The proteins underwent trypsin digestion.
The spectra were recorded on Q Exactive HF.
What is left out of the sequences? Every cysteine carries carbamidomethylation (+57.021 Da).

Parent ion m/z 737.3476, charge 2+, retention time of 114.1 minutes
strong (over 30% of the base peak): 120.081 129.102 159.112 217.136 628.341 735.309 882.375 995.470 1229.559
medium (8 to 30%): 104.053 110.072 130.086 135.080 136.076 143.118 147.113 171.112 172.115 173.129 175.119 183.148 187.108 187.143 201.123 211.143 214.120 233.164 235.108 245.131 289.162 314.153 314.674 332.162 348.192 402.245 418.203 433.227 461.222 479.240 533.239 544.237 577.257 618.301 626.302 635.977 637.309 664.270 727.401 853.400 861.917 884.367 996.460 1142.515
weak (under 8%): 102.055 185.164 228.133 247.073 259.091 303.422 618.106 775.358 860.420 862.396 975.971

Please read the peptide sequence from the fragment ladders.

The precursor's neutral mass is 1472.681 Da, given m/z 737.3476 and charge 2+.

y ions: C-terminus first, starting mass water plus a proton (19.018):
y1 175.119: +156.101 = R
y2 289.162: +114.043 = N
y3 418.203: +129.041 = E
y4 533.239: +115.036 = D
y5 664.270: +131.031 = M
y6 735.309: +71.039 = A
y7 882.375: +147.066 = F
y8 995.470: +113.095 = L/I
y10 1229.559: +234.089 = a gap, perhaps A + Y, or F + S
Whole peptide (MH+) minus the last y ion: 244.13 = a gap, perhaps F + P, or L/I + M

b ions read from the N-terminal end; the starting point is a proton (1.007):
b2 245.131: +244.124 = a gap, perhaps F + P, or L/I + M
b3 332.162: +87.031 = S
b4 479.240: +147.078 = F

Together the steps give [gap 244.124]SFLFAMDENR, with each open stretch written as its mass. L stands for leucine or isoleucine, which have the same mass.

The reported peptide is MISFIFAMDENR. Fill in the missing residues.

MI weighs 244.125, for the gap of 244.124.
Its calculated mass is 1472.679 Da, and the precursor gives 1472.681.

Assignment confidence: 0.99
Assignments:
y1 +R 175.119
y2 +N 289.162
y3 +E 418.203
y4 +D 533.239
y5 +M 664.270
y6 +A 735.309
y7 +F 882.375
y8 +I 995.470
y9 +F 1142.515
y10 +S 1229.559
b2 +MI 245.131
b3 +S 332.162
b4 +F 479.240
b3-H2O 314.153
b4-H2O 461.222
a2 217.136
int(IS-CO) 173.129
int(IS) 201.123
int(SF) 235.108
int(MD) 247.073
int(ISF) 348.192
immonium E 102.055
immonium M 104.053
immonium F 120.081